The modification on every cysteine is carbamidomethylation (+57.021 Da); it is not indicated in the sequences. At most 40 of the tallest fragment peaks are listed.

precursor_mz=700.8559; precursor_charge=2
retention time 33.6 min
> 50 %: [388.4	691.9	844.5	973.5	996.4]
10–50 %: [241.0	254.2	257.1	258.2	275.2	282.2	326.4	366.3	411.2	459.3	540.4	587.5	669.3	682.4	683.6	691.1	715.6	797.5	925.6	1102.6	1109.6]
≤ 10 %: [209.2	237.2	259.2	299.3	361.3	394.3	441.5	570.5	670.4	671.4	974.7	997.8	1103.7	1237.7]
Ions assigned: no ion series assigned
Assignment: none found

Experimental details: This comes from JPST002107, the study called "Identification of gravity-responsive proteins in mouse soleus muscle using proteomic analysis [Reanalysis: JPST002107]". The biological source of the sample is Mus musculus. The protease used was trypsin. Spectra were acquired by CID fragmentation; the instrument was LTQ Orbitrap Elite. MS2 resolution: low (0.5 m/z tolerance).